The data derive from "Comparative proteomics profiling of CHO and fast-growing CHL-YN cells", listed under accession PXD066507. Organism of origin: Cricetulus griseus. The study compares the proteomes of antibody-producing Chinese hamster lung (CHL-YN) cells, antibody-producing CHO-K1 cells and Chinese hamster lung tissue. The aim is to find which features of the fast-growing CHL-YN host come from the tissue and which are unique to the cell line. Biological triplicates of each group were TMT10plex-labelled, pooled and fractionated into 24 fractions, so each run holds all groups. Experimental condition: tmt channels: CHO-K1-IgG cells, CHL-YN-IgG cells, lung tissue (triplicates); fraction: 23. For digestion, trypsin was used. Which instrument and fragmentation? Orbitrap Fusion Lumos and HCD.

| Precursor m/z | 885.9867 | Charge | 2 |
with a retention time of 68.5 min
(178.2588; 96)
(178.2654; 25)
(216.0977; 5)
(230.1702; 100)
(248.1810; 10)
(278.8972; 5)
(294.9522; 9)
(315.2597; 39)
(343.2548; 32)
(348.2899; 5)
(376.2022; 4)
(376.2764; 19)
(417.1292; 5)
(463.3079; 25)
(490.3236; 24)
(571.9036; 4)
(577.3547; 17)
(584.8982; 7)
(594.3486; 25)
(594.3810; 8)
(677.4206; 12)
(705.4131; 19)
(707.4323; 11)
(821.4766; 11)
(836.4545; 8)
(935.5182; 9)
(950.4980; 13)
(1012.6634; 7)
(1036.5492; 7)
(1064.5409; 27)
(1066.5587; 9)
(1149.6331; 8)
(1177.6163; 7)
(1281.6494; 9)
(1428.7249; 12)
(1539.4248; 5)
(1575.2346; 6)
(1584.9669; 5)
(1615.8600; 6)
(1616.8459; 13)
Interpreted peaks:
216.10,SQ internal
230.17,cleaved tag
315.26,a1
343.25,b1
376.28,y1
463.31,y2
490.32,b2
577.35,b3
594.35,y3
677.42,a4
705.41,b4
707.43,y4
821.48,y5
836.45,b5
935.52,y6
950.50,b6
1036.55,a7
1064.54,b7
1066.56,y7
1149.63,a8
1177.62,b8
1281.65,y9
1428.72,y10
Call: (tmt)-IFSQMNNIMSK(tmt)
Estimated probability: 99%
Modifications: a TMT 6/10/11-plex tag on the N-terminus and a TMT 6/10/11-plex tag on K11
Bond coverage: 10 of 10
Observed mass: 1769.959 Da